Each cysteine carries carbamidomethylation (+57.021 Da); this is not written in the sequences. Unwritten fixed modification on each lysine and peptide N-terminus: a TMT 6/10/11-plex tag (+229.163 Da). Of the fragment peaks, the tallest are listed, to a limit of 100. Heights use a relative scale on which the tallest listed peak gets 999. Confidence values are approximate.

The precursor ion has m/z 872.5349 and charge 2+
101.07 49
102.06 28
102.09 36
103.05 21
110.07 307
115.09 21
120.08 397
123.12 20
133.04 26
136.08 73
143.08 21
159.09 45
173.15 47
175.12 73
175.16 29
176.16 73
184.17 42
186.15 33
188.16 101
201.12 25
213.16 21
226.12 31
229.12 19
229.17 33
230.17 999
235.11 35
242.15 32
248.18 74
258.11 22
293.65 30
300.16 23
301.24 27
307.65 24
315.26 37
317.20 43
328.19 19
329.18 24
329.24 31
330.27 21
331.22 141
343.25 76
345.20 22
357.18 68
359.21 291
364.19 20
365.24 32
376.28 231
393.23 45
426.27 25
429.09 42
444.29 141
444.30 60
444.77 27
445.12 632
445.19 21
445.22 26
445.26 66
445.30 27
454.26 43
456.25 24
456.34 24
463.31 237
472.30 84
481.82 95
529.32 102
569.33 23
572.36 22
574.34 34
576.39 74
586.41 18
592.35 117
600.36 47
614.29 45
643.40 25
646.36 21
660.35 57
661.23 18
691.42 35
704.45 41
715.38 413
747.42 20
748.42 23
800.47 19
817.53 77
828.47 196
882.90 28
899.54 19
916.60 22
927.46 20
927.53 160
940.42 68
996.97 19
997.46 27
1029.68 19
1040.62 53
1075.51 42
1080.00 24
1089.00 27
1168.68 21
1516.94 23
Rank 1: EIGADLVLQISK (99%)
Chemical formula: C73[13C]8H140N16[15N]2O23
Calculated monoisotopic mass: 1743.0548 Da
Matched intensity: 48%
From protein: Sorbitol dehydrogenase (SORD, Q00796)
Residues: 215-226
Organism: Homo sapiens
Measured neutral mass: 1743.055 Da
Residues the ladder does not order: none
Peak annotations: 101.07 immonium Q; 102.06 immonium E; 230.17 cleaved tag; 242.15 IGA internal; 300.16 ADL internal; 328.19 DLV internal; 329.18 QIS internal; 331.22 a1; 357.18 IGAD internal; 359.21 b1; 376.28 y1; 444.30 a2; 445.30 y2-H2O; 463.31 y2; 472.30 b2; 529.32 b3; 572.36 a4; 576.39 y3; 600.36 b4; 704.45 y4; 715.38 b5; 800.47 a6; 817.53 y5; 828.47 b6; 899.54 a7; 916.60 y6; 927.53 b7; 1029.68 y7; 1040.62 b8; 1168.68 b9

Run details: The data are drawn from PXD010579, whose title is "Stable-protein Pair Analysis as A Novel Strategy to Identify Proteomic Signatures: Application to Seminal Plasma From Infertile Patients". Sampled organism(s): Homo sapiens. Proteolytic enzyme: trypsin. Instrument used: LTQ Orbitrap Velos. Fragmentation used: HCD.